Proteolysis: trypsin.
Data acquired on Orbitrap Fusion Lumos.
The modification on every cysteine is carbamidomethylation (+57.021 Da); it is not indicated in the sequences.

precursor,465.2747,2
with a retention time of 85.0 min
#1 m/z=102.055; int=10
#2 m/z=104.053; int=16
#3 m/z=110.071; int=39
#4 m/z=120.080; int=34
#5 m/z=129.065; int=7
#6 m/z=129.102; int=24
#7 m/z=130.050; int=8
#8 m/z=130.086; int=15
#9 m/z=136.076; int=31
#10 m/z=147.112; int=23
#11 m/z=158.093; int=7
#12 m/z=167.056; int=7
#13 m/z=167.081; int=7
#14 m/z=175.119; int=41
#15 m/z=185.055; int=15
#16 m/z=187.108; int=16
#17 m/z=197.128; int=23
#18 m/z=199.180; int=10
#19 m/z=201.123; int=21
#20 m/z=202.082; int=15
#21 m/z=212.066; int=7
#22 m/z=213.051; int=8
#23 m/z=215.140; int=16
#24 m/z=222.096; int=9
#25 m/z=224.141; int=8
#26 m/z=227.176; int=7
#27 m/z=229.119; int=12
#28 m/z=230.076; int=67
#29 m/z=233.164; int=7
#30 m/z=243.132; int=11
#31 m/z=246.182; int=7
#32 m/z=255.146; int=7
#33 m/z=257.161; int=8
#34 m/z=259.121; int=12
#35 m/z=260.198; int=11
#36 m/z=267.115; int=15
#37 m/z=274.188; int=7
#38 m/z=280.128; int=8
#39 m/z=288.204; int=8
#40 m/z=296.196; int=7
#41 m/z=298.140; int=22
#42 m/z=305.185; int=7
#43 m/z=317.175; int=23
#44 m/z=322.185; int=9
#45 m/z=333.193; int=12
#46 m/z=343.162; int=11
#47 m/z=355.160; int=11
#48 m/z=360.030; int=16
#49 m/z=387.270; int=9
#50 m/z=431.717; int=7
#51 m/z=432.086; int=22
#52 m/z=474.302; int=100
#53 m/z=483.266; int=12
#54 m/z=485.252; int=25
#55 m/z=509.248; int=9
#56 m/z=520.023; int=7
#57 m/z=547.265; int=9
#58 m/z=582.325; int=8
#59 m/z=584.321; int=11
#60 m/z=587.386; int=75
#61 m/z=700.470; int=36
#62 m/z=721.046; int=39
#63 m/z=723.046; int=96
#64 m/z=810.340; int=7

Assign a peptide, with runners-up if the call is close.
  DNLLSLVR [0.99]

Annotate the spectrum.
* 175.119 = y1
* 274.188 = y2
* 387.270 = y3
* 474.302 = y4
* 587.386 = y5
* 700.470 = y6
* 230.076 = b2
* 343.162 = b3
* 158.093 = y1-NH3
* 257.161 = y2-NH3
* 212.066 = b2-H2O
* 213.051 = b2-NH3
* 202.082 = a2